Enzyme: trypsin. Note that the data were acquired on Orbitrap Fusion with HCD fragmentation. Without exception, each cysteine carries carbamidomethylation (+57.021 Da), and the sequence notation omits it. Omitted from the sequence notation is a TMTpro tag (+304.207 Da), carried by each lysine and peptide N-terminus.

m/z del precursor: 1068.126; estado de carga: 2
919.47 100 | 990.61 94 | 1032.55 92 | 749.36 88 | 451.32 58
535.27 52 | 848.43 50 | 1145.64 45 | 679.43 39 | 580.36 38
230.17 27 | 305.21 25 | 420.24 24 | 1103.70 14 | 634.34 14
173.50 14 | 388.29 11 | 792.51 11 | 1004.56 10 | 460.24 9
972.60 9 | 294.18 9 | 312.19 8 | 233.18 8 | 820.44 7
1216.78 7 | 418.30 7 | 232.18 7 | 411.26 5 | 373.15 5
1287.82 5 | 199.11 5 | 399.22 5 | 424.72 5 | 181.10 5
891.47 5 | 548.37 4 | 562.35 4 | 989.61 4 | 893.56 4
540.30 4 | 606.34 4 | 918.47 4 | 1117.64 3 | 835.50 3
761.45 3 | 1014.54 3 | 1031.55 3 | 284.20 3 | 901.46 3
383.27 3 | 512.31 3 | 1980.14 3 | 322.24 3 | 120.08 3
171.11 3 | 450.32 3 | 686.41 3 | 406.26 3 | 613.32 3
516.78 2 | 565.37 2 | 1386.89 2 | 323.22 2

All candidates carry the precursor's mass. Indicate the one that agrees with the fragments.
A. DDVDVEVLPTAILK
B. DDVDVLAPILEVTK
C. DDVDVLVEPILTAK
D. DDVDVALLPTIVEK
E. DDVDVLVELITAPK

DDVDVALLPTIVEK, candidate D. Ion matches (b and y): 8 for A, 11 for B, 8 for C, 18 for D and 9 for E.

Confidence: confident, 99%
Annotation: 171.11 = internal-VA | 181.10 = internal-PT-H2O | 199.11 = internal-PT | 284.20 = internal-VAL | 294.18 = internal-LPT-H2O | 305.21 = tag ion | 312.19 = internal-LPT | 399.22 = internal-DVAL | 411.26 = internal-PTIV | 420.24 = b1 | 451.32 = y1 | 535.27 = b2 | 540.30 = internal-PTIVE | 562.35 = y2-H2O | 580.36 = y2 | 606.34 = a3 | 634.34 = b3 | 679.43 = y3 | 749.36 = b4 | 792.51 = y4 | 820.44 = a5 | 848.43 = b5 | 891.47 = a6 | 893.56 = y5 | 901.46 = b6-H2O | 919.47 = b6 | 972.60 = y6-H2O | 990.61 = y6 | 1004.56 = a7 | 1014.54 = b7-H2O | 1032.55 = b7 | 1103.70 = y7 | 1117.64 = a8 | 1145.64 = b8 | 1216.78 = y8 | 1287.82 = y9 | 1386.89 = y10